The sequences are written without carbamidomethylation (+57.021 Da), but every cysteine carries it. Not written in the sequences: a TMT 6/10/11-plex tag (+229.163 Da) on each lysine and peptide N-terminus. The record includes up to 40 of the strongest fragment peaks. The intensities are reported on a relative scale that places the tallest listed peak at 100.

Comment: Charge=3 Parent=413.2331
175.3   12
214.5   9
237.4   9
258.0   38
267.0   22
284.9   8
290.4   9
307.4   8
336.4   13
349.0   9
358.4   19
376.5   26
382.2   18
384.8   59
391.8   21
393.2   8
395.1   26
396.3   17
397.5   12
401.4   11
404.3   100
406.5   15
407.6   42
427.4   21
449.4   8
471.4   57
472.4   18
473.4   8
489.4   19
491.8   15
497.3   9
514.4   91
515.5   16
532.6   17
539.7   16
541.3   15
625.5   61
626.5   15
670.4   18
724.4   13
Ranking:
* QLPGVSHDR, probability 99%
Theoretical neutral mass: 1236.6778 Da; Precursor error: -0.2 ppm; Intensity explained: 51%; Cleavages seen: 8 of 8; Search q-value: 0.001; Precursor neutral mass: 1236.677 Da
Interpreted peaks:
175.3: y(1)
258.0: y(4)^2
290.4: y(2)
307.4: y(5)^2
358.4: b(1)
406.5: b(6)^2
407.6: parent-H2O^3
427.4: y(3)
471.4: b(2)
472.4: b(2) 13C
514.4: y(4)
515.5: y(4) 13C
532.6: b(8)^2
625.5: b(4)
626.5: b(4) 13C
670.4: y(6)
724.4: b(5)

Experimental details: The sample under study is from Mus musculus. The sample: strain: C2C12; material: myoblast cells; treatment: APEX-galectin-1 proximity labeling; extract: streptavidin enrichment of biotinylated proteins. Proteins were cut into peptides with trypsin. Tandem mass spectra were obtained on Orbitrap Fusion by means of CID fragmentation. Fragments were measured at unit resolution, so match them within 0.5 m/z.